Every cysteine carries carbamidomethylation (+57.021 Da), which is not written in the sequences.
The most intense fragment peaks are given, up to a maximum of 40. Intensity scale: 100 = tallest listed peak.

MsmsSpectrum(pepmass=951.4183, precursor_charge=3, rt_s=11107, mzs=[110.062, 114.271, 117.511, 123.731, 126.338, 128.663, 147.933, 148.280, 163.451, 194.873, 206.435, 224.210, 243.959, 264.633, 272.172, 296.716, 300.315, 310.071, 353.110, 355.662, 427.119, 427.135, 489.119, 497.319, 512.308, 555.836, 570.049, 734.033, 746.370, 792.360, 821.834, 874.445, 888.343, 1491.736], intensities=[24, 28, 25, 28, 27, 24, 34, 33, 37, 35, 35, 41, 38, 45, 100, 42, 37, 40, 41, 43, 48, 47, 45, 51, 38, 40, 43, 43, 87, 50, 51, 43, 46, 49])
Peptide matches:
* [Gln->pyro-Glu]-QGS[Phospho]DEWGGPAELAPGEAGPGWQDKPPR | 0.60
* anything else | 0.40
Neutral mass: 2851.233 Da
Labelled peaks:
mz,ion
272.17,y2+
497.32,y4+
1491.74,y14+
746.37,y14++
353.11,b4-H3PO4+

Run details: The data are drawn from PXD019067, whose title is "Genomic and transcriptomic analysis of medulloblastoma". The analysed material came from Mus musculus. The study asks how loss of the nuclear-envelope phosphatase CTDNEP1 drives MYC-amplified medulloblastoma. Label-free phosphoproteomics compared primary cerebellar neural progenitor cells from Ctdnep1 conditional knockout mice with control mice to find candidate CTDNEP1 substrates. Conditions of this sample: material: cerebellar neural progenitor cells (primary culture); extract: phosphopeptides. Enzyme: trypsin. The measurements were made on LTQ Orbitrap Elite.